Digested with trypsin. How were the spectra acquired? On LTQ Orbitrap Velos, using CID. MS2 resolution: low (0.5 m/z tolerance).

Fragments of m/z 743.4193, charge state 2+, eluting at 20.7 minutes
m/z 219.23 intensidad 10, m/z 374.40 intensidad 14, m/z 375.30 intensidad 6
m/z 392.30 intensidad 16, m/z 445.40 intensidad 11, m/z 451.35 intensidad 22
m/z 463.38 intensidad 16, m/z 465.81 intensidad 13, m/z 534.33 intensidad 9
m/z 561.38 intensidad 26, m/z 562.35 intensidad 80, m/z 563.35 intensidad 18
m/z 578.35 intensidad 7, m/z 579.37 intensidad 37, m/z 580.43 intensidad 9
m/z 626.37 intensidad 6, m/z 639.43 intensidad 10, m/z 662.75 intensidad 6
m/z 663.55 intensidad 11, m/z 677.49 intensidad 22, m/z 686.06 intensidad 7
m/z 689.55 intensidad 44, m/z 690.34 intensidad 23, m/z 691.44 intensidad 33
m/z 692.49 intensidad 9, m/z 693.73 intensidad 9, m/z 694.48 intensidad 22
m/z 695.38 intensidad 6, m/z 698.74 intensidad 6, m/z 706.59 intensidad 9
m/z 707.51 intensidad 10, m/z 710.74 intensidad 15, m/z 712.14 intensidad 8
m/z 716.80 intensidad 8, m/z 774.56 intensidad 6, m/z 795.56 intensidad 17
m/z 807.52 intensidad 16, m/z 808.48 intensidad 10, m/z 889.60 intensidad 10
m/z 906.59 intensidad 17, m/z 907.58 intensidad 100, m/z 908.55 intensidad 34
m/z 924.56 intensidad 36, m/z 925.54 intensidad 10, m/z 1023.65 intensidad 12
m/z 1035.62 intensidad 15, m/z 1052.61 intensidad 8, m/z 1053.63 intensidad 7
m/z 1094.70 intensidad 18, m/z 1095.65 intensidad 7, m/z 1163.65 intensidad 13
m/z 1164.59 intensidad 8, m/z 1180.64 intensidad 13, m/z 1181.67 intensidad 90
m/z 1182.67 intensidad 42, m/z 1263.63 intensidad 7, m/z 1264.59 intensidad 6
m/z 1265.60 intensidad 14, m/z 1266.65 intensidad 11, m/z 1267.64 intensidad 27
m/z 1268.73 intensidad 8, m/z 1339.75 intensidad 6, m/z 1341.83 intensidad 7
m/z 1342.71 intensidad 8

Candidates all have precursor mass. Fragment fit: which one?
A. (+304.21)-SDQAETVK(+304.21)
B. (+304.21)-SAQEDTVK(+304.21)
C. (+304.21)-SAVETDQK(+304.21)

Final answer: C, (+304.21)-SAVETDQK(+304.21). Compare the matched b and y ions: 5 for A, 6 for B and 13 for C.

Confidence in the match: very strong, 99%
Fragment matches: 907.58 is b6; 562.35 is b3; 579.37 is y2; 924.56 is y5; 908.55 is b6 isotope; 691.44 is b4; 561.38 is y2-H2O; 677.49 is y3-NH3; 694.48 is y3; 451.35 is y1; 563.35 is b3 isotope; 1094.70 is y7; 795.56 is y4; 906.59 is y5-H2O; 463.38 is b2; 392.30 is b1; 1035.62 is b7; 1023.65 is y6; 445.40 is b2-H2O; 889.60 is b6-H2O; 925.54 is y5 isotope; 692.49 is b4 isotope; 580.43 is y2 isotope; 534.33 is a3; 1095.65 is y7 isotope; 695.38 is y3 isotope; 774.56 is b5-H2O